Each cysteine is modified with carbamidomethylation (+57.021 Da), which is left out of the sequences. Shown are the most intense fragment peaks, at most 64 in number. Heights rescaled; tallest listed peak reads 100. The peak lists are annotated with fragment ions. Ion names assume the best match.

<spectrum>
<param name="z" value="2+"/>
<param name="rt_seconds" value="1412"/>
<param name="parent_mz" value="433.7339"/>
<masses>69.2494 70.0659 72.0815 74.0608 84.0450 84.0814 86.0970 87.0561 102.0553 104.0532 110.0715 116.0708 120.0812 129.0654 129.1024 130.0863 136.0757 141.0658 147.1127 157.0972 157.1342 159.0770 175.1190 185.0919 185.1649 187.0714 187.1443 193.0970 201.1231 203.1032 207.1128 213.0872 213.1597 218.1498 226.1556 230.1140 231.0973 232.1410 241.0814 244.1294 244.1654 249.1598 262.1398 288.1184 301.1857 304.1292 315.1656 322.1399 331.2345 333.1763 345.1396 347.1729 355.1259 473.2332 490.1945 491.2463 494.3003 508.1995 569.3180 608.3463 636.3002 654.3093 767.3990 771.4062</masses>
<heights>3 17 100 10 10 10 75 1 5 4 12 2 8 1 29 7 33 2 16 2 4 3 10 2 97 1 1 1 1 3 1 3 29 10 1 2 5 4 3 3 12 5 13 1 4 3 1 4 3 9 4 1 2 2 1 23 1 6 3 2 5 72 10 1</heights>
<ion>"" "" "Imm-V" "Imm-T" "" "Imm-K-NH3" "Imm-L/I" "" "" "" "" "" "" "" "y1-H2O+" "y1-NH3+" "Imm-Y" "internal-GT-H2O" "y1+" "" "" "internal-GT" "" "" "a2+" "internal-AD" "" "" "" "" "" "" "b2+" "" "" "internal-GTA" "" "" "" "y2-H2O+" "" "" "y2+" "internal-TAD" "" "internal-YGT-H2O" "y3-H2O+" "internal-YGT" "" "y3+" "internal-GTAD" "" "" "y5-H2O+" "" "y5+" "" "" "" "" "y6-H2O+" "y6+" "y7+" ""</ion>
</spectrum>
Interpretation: VLYGTADK (99%)
Modified residues: none | Monoisotopic mass: 865.4545 Da | Precursor error: -1.5 ppm | Explained intensity: 78% | Backbone bonds with an ion: 6 of 7 | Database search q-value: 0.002 | Residues whose order the peaks leave open: G4-T5

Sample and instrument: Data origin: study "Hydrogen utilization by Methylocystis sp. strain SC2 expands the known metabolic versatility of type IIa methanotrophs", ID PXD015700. Sample from Methylocystis hydrogenophila. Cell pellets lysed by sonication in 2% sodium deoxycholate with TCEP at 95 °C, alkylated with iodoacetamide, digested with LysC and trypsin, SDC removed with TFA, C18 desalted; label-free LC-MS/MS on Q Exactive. Conditions of this sample: strain: SC2; material: cells. The proteins were cleaved with trypsin. Instrument of acquisition: Q Exactive.